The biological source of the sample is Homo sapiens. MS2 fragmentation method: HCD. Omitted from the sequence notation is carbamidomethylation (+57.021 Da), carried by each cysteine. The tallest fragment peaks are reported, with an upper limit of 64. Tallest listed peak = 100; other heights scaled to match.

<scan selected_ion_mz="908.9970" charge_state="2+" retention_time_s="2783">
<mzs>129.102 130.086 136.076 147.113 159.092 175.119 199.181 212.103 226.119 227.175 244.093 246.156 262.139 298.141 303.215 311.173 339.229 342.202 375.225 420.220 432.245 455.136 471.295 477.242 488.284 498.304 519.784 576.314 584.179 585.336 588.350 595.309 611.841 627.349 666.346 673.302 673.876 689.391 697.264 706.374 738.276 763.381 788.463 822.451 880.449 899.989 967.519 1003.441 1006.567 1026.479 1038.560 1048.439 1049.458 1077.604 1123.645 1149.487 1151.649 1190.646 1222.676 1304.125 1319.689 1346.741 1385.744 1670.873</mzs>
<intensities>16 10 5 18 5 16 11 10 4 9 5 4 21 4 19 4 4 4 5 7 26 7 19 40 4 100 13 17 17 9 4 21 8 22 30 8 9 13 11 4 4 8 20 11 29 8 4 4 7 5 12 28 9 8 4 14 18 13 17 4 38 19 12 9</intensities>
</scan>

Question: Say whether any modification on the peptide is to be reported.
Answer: Reportable modification: yes; deamidation on N4.

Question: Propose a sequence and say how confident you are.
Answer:
- RIIN(+0.98)EPTAAAIAYGLDK	99%

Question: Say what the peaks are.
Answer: 129.102 is y1-H2O | 130.086 is y1-NH3 | 136.076 is imm. Y | 147.113 is y1 | 199.181 is int(II-CO) | 227.175 is int(II) | 262.139 is y2 | 342.202 is int(IIN(+0.98)) | 375.225 is y3 | 432.245 is y4 | 498.304 is b4 | 519.784 is b10++ | 595.309 is y5 | 611.841 is b12++ | 627.349 is b5 | 666.346 is y6 | 899.989 is precursor-H2O++ | 967.519 is b9 | 1038.560 is b10 | 1123.645 is a11 | 1151.649 is b11 | 1190.646 is y12 | 1222.676 is b12 | 1319.689 is y13 | 1385.744 is b13 | 1670.873 is b16